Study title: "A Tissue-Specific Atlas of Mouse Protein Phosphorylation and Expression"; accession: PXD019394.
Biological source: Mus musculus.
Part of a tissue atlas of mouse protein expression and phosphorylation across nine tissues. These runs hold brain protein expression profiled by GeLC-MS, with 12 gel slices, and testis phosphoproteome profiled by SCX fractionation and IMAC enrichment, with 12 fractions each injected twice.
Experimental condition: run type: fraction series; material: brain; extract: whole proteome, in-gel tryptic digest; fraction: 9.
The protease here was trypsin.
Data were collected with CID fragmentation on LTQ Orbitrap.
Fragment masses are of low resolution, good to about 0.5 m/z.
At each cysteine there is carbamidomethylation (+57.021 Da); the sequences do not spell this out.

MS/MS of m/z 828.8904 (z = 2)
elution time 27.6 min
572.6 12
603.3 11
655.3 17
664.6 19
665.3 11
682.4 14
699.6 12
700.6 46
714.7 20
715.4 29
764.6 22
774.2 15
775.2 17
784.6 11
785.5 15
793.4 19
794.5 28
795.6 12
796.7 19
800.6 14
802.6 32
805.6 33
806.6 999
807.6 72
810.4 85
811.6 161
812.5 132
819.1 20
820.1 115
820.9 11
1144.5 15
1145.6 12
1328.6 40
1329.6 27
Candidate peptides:
  EKAPSPEAEDEEVAR 0.90
Molecular formula: C68H109N19O29 | Calculated mass: 1655.7639 Da | Explained intensity: 16% | Taxon: Mus musculus | Neutral mass: 1655.766 Da
Peaks accounted for: 700.6 is y13^2 | 764.6 is y14^2 | 810.4 is b8 | 820.1 is p-H2O^2 | 1328.6 is y12 | 1329.6 is y12+i